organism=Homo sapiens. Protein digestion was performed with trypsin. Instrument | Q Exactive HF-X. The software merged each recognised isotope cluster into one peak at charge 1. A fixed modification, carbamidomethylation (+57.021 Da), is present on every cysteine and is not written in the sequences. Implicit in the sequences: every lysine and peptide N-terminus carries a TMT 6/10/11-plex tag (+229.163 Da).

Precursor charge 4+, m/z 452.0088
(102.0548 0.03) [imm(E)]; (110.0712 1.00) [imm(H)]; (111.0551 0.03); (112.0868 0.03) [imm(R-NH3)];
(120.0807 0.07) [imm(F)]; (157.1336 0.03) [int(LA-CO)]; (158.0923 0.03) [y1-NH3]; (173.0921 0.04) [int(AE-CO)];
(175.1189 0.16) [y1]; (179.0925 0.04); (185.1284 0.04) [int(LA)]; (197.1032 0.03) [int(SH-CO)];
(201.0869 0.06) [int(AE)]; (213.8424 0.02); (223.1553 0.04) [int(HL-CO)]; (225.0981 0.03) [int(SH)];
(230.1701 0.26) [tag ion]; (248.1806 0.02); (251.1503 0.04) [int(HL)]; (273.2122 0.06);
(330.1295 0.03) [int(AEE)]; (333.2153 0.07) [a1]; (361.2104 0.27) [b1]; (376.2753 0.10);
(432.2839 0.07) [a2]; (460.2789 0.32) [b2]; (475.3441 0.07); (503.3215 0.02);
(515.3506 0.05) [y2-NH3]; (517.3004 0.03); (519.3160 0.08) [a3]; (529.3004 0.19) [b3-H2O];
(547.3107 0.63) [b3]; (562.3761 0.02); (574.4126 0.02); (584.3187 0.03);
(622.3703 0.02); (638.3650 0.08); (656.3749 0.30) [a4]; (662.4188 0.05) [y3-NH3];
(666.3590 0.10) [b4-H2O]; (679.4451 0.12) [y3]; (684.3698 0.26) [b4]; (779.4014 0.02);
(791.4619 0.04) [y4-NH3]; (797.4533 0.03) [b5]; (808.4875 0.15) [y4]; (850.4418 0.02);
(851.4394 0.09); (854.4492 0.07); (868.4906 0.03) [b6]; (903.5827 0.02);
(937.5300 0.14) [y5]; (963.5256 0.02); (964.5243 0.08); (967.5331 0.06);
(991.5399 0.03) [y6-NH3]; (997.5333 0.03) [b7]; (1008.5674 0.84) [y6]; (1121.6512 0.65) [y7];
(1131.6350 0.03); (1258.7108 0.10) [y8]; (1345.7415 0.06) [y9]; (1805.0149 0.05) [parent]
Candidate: MVSHLAEEFKR [very strong, 99%]
Molecular formula: C75[13C]8H135N19[15N]2O21S; Error: -0.6 ppm; Matched intensity: 87%; Cleavages seen: 9 of 10; Protein: Heat shock-related 70 kDa protein 2 (HSPA2, P54652); Protein positions: 240-250; Observed mass: 1804.006 Da; Order taken from the database: F9-K10